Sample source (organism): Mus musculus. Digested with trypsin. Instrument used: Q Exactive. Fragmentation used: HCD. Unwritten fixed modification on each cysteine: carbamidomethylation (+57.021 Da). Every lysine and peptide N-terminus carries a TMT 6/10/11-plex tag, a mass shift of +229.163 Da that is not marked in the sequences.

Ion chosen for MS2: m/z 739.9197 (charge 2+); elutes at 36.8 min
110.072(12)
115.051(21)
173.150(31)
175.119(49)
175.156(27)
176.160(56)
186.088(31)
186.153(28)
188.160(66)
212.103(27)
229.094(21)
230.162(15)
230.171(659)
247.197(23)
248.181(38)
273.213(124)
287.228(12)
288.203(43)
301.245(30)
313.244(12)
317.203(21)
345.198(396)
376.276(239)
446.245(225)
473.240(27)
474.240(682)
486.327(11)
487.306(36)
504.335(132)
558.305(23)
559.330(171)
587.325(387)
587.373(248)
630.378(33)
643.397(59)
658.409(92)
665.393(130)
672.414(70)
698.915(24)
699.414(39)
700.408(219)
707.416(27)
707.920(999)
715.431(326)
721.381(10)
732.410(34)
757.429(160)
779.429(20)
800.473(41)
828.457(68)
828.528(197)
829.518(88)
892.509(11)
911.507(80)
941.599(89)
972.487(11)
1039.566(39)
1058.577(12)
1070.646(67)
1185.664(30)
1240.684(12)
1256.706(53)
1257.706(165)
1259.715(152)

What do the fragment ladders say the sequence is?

The precursor sits at m/z 739.9197 with charge 2+, so the neutral mass is 1477.825 Da.

y ions in order from the C-terminus, measured from water plus a proton (19.018):
y1 376.276: +357.258 = K(+229.16)
y2 504.335: +128.059 = Q
y? 779.429: +275.094 = tentatively M(+15.99) + Q, order unknown
y? 892.509: +113.080 = L/I
End of the y ladder to MH+: 586.32 = a stretch of undetermined residues

b series (read from the N-terminus; start 1.007, a proton):
b1 345.198: +344.191 = D with the terminal +229.16
b2 474.240: +129.042 = E
b3 587.325: +113.085 = L/I
b4 700.408: +113.083 = L/I
b5 757.429: +57.021 = G

From b 757.429, y 504.335 and the neutral mass: 218.08 = tentatively A + M(+15.99), or M + S, order unknown

Result: DELLG[218.08]QK, incomplete where a mass is shown. Any L could be I.

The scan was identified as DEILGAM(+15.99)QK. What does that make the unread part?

218.08: AM(+15.99), 218.073 by calculation
Calculated mass 1477.822 Da; observed 1477.825 Da.

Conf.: near certain
Fragment ions:
p-CH4SO^2: 707.920
b2: 474.240
cleaved tag: 230.171
b1: 345.198
b3: 587.325
y5-CH4SO: 715.431
y3-CH4SO: 587.373
y1: 376.276
a2: 446.245
b4: 700.408
a3: 559.330
b5: 757.429
y2: 504.335
y4-CH4SO: 658.409
y7-CH4SO: 941.599
b7-CH4SO: 911.507
a4: 672.414
y8-CH4SO: 1070.646
b8-CH4SO: 1039.566
y2-NH3: 487.306
a1: 317.203
y5: 779.429
y2-H2O: 486.327
y6: 892.509